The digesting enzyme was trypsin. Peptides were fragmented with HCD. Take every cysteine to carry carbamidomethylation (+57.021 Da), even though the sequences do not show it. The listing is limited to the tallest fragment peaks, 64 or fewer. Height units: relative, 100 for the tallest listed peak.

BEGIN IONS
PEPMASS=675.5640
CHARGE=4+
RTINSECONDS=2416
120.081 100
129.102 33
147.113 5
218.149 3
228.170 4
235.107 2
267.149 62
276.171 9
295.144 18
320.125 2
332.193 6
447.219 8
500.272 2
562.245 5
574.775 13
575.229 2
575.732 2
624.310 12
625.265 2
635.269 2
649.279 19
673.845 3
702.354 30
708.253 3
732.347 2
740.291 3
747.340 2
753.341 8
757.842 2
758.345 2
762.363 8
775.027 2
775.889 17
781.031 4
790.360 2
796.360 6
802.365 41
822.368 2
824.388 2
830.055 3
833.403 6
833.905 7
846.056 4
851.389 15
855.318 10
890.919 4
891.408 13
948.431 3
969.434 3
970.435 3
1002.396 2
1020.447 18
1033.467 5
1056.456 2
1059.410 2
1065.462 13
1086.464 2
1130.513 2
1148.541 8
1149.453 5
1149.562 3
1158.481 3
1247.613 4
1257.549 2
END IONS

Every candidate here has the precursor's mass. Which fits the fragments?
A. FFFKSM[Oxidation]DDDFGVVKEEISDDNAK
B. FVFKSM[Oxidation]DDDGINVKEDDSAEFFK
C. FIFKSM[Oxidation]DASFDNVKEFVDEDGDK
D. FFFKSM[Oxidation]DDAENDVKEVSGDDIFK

A - FFFKSM[Oxidation]DDDFGVVKEEISDDNAK. b and y ions matched: 27 for A, 4 for B, 2 for C and 9 for D.

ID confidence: 90%
Assigned peaks: y(1) at 147.113, y(2) at 218.149, y(3) at 332.193, y(4) at 447.219, y(5) at 562.245, y(6) at 649.279, y(7) at 762.363, y(8) at 891.408, y(9) at 1020.447, y(10) at 1148.541, y(10) 2+ at 574.775, y(11) at 1247.613, y(11) 2+ at 624.310, y(12) 2+ at 673.845, y(13) 2+ at 702.354, y(14) 2+ at 775.889, y(15) 2+ at 833.403, y(16) 2+ at 890.919, y(17) 2+ at 948.431, y(19) 2+ at 1065.462, y(20) 3+ at 753.341, y(21) 3+ at 802.365, y(22) 3+ at 851.389, b(2) at 295.144, b(9) at 1149.453, b(9) 2+ at 575.229, b(16) 2+ at 969.434, y(1)-H2O at 129.102, y(19)-CH4SO 2+ at 1033.467, y(19)-H2O 2+ at 1056.456, b(8)-CH4SO at 970.435, a(2) at 267.149, int. VK at 228.170, int. FK at 276.171, int. DFG at 320.125, int. KEEI at 500.272, immonium F at 120.081, b(9) 2+ isotope at 575.732, y(15) 2+ isotope at 833.905